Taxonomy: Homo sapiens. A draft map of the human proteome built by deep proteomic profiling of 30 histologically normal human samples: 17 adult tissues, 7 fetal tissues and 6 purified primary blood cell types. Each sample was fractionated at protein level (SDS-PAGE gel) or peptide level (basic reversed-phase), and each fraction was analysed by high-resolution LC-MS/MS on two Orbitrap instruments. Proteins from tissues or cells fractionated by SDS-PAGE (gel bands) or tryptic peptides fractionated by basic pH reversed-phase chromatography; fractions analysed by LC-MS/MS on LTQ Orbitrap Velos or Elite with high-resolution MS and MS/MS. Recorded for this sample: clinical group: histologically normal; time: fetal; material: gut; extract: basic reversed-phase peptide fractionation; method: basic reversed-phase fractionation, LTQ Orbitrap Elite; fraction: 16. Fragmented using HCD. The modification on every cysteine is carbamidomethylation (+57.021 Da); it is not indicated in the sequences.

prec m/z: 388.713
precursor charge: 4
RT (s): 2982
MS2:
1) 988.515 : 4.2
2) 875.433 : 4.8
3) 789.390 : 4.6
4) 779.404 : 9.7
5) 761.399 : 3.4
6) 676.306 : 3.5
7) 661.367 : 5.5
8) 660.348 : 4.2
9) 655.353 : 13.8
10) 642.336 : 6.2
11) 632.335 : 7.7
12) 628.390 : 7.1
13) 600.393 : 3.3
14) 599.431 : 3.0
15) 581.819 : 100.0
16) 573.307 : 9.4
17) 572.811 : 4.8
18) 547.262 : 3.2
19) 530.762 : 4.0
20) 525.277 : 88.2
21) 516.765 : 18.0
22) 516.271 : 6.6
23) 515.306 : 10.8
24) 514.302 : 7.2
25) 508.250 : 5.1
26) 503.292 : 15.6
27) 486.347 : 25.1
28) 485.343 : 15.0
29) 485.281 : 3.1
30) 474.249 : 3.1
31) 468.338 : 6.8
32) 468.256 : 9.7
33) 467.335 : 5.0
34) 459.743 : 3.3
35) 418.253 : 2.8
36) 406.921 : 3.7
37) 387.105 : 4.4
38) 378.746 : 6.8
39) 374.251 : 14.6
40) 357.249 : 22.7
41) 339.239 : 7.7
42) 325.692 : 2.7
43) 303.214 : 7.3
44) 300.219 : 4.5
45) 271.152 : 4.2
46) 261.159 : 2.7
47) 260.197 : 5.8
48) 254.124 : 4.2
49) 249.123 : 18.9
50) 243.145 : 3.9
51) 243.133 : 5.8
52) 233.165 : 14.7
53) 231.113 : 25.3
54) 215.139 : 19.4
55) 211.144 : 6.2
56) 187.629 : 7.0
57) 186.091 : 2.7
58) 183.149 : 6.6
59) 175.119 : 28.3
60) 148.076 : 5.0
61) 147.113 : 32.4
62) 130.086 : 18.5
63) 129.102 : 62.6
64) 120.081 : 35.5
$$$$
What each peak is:
175.119 y1+ +R
303.214 y2+ +K
374.251 y3+ +A
187.629 y3++
632.335 y5+ +EE
779.404 y6+ +F
468.256 y7++ +R
581.819 y9++ +LN
655.353 y10++ +F
243.133 b2+ +LE
525.277 b8++
485.281 y4-H2O+
243.145 y4-H2O++
761.399 y6-H2O+
459.743 y7-NH3++
572.811 y9-H2O++
573.307 y9-NH3++
516.271 b8-H2O++
516.765 b8-NH3++
215.139 a2+
233.165 int. FL-CO
261.159 int. FL
271.152 int. NR
547.262 int. NRFE
120.081 imm. F
Call: LEFLNRFEEAKR (high, 99%)
Mods: none
Bond coverage: 9 of 11
Protein's organism: Homo sapiens
Residues whose order the peaks leave open: L1-E2, L4-N5